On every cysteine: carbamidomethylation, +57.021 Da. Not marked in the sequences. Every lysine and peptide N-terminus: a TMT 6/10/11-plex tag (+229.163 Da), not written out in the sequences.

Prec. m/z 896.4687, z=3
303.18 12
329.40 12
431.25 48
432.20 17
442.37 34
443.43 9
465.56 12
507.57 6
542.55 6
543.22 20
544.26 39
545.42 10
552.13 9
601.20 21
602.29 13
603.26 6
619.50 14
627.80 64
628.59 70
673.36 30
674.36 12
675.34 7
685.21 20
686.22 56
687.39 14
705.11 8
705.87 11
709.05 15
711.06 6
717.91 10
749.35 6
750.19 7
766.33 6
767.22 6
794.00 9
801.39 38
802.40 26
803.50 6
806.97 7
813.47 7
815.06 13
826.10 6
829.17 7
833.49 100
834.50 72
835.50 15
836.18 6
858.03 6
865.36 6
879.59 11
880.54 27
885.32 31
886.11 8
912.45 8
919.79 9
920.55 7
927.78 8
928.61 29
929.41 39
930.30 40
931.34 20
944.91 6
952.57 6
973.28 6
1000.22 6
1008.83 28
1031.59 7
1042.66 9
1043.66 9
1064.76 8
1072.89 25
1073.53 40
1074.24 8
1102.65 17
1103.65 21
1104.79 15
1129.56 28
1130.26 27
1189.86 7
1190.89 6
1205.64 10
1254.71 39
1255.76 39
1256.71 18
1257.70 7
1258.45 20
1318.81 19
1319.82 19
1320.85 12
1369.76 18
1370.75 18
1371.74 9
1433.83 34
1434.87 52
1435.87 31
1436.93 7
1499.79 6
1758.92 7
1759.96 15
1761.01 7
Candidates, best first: {"VLPFFPTASEDPDIQQEIQQR": "99%"}
Mods: only the fixed ones
Chemical formula: C118[13C]4H188N29[15N]O38
Calculated monoisotopic mass: 2686.3805 Da
Precursor mass error: +1.4 ppm
Protein: Dynein regulatory complex subunit 2 (PAPYR_6326, A0ABQ8UK17)
Species: Paratrimastix pyriformis
Measured neutral mass: 2686.384 Da
Residues the ladder does not order: V1-L2, P3-F5, S9-E10, P12-D13, Q20-R21
Peak annotations: 303.18: y(2), 431.25: y(3), 432.20: y(3) M+1, 442.37: b(2), 443.43: b(2) M+1, 544.26: y(4), 545.42: y(4) M+1, 627.80: y(10)(2+), 673.36: y(5), 674.36: y(5) M+1, 685.21: y(11)(2+), 801.39: y(6), 829.17: y(14)(2+), 833.49: b(5), 879.59: y(15)(2+), 912.45: y(7)-NH3 or b(6)-H2O, 927.78: y(16)(2+), 929.41: y(7), 1031.59: b(7), 1042.66: y(8), 1072.89: b(17)(2+), 1102.65: b(8), 1129.56: b(18)(2+), 1254.71: y(10), 1255.76: y(10) M+1, 1318.81: b(10), 1319.82: b(10) M+1, 1369.76: y(11), 1370.75: y(11) M+1, 1433.83: b(11), 1758.92: b(14)

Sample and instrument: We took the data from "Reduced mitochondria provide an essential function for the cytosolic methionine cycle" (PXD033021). Organism of origin: Paratrimastix pyriformis. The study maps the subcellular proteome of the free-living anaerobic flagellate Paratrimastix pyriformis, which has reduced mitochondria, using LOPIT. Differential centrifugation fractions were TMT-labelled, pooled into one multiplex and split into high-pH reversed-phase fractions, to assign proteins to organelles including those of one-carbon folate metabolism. Sample details: material: cells; tmt channels: differential centrifugation subcellular fractions (LOPIT). Peptides were generated by digestion with trypsin. Fragmentation by CID; spectra measured on Orbitrap Fusion. Fragment m/z values are accurate only to about 0.5.